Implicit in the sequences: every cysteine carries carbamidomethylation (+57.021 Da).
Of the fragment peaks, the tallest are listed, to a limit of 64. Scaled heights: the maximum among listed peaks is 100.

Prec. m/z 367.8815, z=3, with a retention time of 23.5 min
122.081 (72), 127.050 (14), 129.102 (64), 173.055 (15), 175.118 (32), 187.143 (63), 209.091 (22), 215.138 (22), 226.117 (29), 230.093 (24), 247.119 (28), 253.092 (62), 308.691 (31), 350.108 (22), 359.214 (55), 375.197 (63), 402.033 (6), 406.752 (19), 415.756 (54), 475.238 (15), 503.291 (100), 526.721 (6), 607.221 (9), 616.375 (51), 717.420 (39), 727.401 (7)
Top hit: DGVLTIKAER 99%
Modified residues: none
Formula: C47H84N14O16
Calculated monoisotopic mass: 1100.6190 Da
Precursor mass error: +3.4 ppm
Cleavages seen: 7 of 9
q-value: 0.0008
Protein's organism: Mycolicibacterium smegmatis
Order not fixed by the main ion series: D1-G2, A8-E9
Annotated peaks:
b2 173.055
y1 175.118
int. LT-CO 187.143
int. LT 215.138
y5^2+ 308.691
y6^2+ 359.214
y3 375.197
y7-H2O^2+ 406.752
y7^2+ 415.756
y4 503.291
y5 616.375
y6 717.420

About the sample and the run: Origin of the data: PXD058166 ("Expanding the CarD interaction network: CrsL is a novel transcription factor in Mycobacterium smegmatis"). The sample under study is from Mycolicibacterium smegmatis. Anti-FLAG M2 resin immunoprecipitation from lysates, elution with 3x FLAG peptide, tryptic digestion; nanoLC on Acclaim PepMap100 50 cm column coupled to Orbitrap Fusion Lumos, label-free. Sample details: material: cells; genotype: CarD-FLAG; treatment: anhydrotetracycline induction; dose: 1 ng/mL anhydrotetracycline; time: stationary phase (24 h); medium: Middlebrook 7H9 with 0.2% glycerol and 0.05% Tween 80; extract: anti-FLAG immunoprecipitation eluate. The proteins had been digested by trypsin. The spectra come from Orbitrap Fusion Lumos, and fragmentation was by HCD.